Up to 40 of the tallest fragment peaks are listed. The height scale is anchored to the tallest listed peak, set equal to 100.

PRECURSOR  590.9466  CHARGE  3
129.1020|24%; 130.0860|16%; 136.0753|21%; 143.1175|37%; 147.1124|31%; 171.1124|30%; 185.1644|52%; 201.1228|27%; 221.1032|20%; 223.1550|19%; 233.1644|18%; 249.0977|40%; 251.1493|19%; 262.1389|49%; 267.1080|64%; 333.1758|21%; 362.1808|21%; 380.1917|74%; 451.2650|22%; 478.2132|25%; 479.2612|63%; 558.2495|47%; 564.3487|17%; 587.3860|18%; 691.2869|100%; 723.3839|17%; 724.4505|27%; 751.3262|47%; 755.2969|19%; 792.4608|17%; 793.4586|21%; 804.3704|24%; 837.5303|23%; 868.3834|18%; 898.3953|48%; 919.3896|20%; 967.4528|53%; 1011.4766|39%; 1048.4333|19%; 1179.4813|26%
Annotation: 691.29 is y6, 380.19 is internal IEH, 267.11 is internal EH, 479.26 is b4, 967.45 is b8, 185.16 is a2, 262.14 is y2, 558.25 is y5-H2O, 249.10 is internal EH-H2O, 147.11 is y1, 1179.48 is y10, 129.10 is y1-H2O, 804.37 is y7, 451.27 is a4, 362.18 is internal IEH-H2O, 333.18 is y3, 919.39 is y8, 223.16 is internal HI-CO, 251.15 is internal HI, 1048.43 is y9, 723.38 is b6, 130.09 is y1-NH3
Peptide call: VIEHIMEDLDT[Formyl]NADK
Certainty: 85%
Modifications: formylation on T11
Molecular formula: C74H119N19O29S
Theoretical neutral mass: 1769.8142 Da
Intensity explained: 63%
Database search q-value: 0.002
From protein: Protein S100-A9 (S100A9, P06702)
Position in protein: 58-72
Organism: Homo sapiens
Order not fixed by the main ion series: V1-H4, D10-N12

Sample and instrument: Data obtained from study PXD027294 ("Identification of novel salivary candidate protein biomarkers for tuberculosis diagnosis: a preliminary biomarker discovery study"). The biological source of the sample is Homo sapiens. Recorded for this sample: material: saliva. Proteolytic enzyme: trypsin. The peptide ions were fragmented by HCD; the mass spectrometer was Q Exactive.